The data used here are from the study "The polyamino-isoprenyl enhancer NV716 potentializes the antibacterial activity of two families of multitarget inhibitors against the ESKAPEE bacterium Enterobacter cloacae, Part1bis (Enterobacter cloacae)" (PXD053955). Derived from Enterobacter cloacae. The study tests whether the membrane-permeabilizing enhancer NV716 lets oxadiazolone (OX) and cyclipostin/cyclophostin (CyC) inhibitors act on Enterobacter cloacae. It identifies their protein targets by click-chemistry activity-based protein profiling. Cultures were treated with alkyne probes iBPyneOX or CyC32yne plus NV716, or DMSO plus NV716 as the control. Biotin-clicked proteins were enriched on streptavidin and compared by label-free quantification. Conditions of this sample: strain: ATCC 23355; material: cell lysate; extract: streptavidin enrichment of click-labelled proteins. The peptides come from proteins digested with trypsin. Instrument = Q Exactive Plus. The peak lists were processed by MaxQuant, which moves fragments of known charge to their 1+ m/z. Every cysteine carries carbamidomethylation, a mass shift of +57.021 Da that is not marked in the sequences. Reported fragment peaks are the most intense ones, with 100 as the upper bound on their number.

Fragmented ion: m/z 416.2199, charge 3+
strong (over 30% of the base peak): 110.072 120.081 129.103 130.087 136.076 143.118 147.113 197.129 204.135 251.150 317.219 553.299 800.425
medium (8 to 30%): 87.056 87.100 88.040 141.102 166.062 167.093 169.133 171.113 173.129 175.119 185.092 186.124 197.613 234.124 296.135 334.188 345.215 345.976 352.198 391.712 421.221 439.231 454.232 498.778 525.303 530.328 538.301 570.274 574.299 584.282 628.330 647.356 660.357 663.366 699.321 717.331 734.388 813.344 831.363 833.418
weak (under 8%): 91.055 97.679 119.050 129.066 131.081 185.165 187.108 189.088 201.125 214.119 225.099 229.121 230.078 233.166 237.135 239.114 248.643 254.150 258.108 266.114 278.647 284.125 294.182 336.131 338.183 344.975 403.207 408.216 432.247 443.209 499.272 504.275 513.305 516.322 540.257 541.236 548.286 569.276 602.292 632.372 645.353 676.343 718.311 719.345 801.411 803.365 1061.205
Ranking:
- IHTSYDNVLGK - 99%
Calculated monoisotopic mass: 1245.6354 Da; Precursor mass error: +2.0 ppm; Explained intensity: 53%; Bond coverage: 9 of 10; Observed mass: 1245.638 Da
Explained peaks:
m/z 87.056: immonium N
m/z 88.040: immonium D
m/z 110.072: immonium H
m/z 129.103: y1-18
m/z 130.087: y1-17
m/z 136.076: immonium Y
m/z 143.118: internal-LG-28
m/z 147.113: y1
m/z 171.113: internal-LG
m/z 186.124: y2-18
m/z 187.108: y2-17
m/z 189.088: internal-TS
m/z 204.135: y2
m/z 214.119: internal-NV
m/z 230.078: internal-DN
m/z 239.114: internal-HT
m/z 251.150: b2
m/z 317.219: y3
m/z 334.188: b3-18
m/z 352.198: b3
m/z 421.221: b4-18
m/z 439.231: b4
m/z 513.305: y5-17
m/z 530.328: y5
m/z 574.299: a5
m/z 584.282: b5-18
m/z 602.292: b5
m/z 628.330: y6-17
m/z 645.353: y6
m/z 803.365: a7
m/z 813.344: b7-18
m/z 831.363: b7